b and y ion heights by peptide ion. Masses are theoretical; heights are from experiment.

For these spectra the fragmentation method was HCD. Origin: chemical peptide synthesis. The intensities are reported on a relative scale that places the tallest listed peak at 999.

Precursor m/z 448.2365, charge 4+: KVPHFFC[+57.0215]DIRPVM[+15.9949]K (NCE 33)
[147.113,260] (y1)
[228.171,42] (b2)
[231.645,52] (b4(2+))
[294.148,94] (y2)
[305.179,31] (b5(2+))
[323.689,21] (y5(2+))
[378.713,21] (b6(2+))
[380.231,999] (y6(2+))
[382.192,104] (b9(3+))
[393.217,10] (y3)
[434.225,10] (b10(3+))
[437.744,31] (y7(2+))
[462.282,114] (b4)
[489.241,208] (y11(3+))
[490.269,135] (y4)
[499.599,21] (b12(3+))
[516.242,52] (b8(2+))
[517.760,156] (y8(2+))
[521.592,167] (y12(3+))
[554.615,10] (y13(3+))
[572.784,42] (b9(2+))
[591.294,198] (y9(2+))
[609.351,21] (b5)
[646.370,52] (y5)
[664.828,208] (y10(2+))
[733.358,83] (y11(2+))
[759.455,62] (y6)
[874.482,62] (y7)
[1034.512,52] (y8)
[1181.581,21] (y9)

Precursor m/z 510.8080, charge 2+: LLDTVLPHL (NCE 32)
[132.102,20] (y1)
[227.175,200] (b2)
[269.161,240] (y2)
[342.202,70] (b3)
[366.214,999] (y3)
[443.250,20] (b4)
[445.261,20] (b8(2+))
[479.298,150] (y4)
[542.318,10] (b5)
[578.366,50] (y5)
[679.414,100] (y6)
[794.441,370] (y7)
[889.514,20] (b8)
[907.525,70] (y8)

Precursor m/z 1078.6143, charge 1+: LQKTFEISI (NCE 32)
[242.150,939] (b2)
[370.245,320] (b3)
[471.293,789] (b4)
[618.361,310] (b5)
[709.377,50] (y6)
[747.404,999] (b6)
[837.472,410] (y7)
[860.488,869] (b7)
[947.520,310] (b8)
[965.530,80] (y8)

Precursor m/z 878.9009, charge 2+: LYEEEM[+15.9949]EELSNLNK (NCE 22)
[147.113,170] (y1)
[261.156,609] (y2)
[277.155,739] (b2)
[374.240,270] (y3)
[406.197,470] (b3)
[488.283,450] (y4)
[535.240,260] (b4)
[575.315,999] (y5)
[611.785,30] (y10(2+))
[664.282,150] (b5)
[676.306,20] (y11(2+))
[688.399,509] (y6)
[740.827,729] (y12(2+))
[811.318,150] (b6)
[817.441,410] (y7)
[822.359,440] (y13(2+))
[940.360,240] (b7)
[946.484,440] (y8)
[1069.403,380] (b8)
[1093.519,529] (y9)
[1182.487,440] (b9)
[1222.562,549] (y10)
[1269.519,160] (b10)
[1351.605,639] (y11)
[1383.562,100] (b11)
[1480.647,709] (y12)
[1496.646,310] (b12)
[1610.689,80] (b13)

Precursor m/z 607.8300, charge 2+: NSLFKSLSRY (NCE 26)
[182.081,20] (y1)
[202.082,380] (b2)
[315.166,699] (b3)
[338.182,40] (y2)
[377.216,70] (y6(2+))
[425.214,190] (y3)
[450.751,150] (y7(2+))
[462.235,230] (b4)
[507.293,420] (y8(2+))
[517.293,330] (b9(2+))
[538.298,160] (y4)
[550.809,400] (y9(2+))
[625.330,999] (y5)
[677.362,60] (b6)
[753.425,759] (y6)
[877.478,40] (b8)
[900.494,859] (y7)
[1013.578,160] (y8)

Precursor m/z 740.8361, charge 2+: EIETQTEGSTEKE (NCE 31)
[148.060,100] (y1)
[243.134,559] (b2)
[276.155,430] (y2)
[372.177,220] (b3)
[405.198,150] (y3)
[473.224,70] (b4)
[504.728,40] (y9(2+))
[506.246,210] (y4)
[555.251,80] (y10(2+))
[593.278,180] (y5)
[601.283,30] (b5)
[619.773,30] (y11(2+))
[650.299,659] (y6)
[667.310,80] (b12(2+))
[676.315,20] (y12(2+))
[702.330,20] (b6)
[779.342,450] (y7)
[880.389,999] (y8)
[1008.448,340] (y9)
[1109.496,789] (y10)
[1238.538,739] (y11)

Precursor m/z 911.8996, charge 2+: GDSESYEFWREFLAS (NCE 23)
[177.087,150] (y2)
[260.088,60] (b3)
[290.171,180] (y3)
[389.130,80] (b4)
[437.239,80] (y4)
[476.162,90] (b5)
[566.282,60] (y5)
[639.226,100] (b6)
[693.784,330] (b11(2+))
[722.383,410] (y6)
[767.318,649] (b12(2+))
[768.268,130] (b7)
[823.860,999] (b13(2+))
[859.378,889] (b14(2+))
[908.462,360] (y7)
[915.337,90] (b8)
[1055.531,300] (y8)
[1101.416,140] (b9)
[1184.573,280] (y9)
[1257.517,150] (b10)
[1347.637,130] (y10)
[1386.560,160] (b11)
[1434.669,140] (y11)
[1533.628,260] (b12)
[1646.712,100] (b13)

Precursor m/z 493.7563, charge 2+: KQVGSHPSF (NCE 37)
[166.086,107] (y1)
[253.118,466] (y2)
[257.161,133] (b2)
[319.174,93] (b6(2+))
[350.171,999] (y3)
[356.229,80] (b3)
[411.217,53] (b8(2+))
[487.230,93] (y4)
[500.283,107] (b5)
[631.283,213] (y6)
[637.342,599] (b6)
[730.352,440] (y7)
[858.410,80] (y8)

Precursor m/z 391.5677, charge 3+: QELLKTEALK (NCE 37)
[147.113,999] (y1)
[258.108,90] (b2)
[260.197,470] (y2)
[331.234,410] (y3)
[345.213,100] (y6(2+))
[371.193,70] (b3)
[401.755,30] (y7(2+))
[460.277,270] (y4)
[561.324,749] (y5)
[689.419,410] (y6)
[802.503,110] (y7)

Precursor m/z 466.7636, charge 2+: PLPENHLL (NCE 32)
[132.102,60] (y1)
[211.144,500] (b2)
[245.186,70] (y2)
[344.674,90] (b6(2+))
[361.695,370] (y6(2+))
[382.245,220] (y3)
[418.237,20] (y7(2+))
[496.288,170] (y4)
[551.282,40] (b5)
[625.330,90] (y5)
[688.341,100] (b6)
[722.383,999] (y6)
[835.467,80] (y7)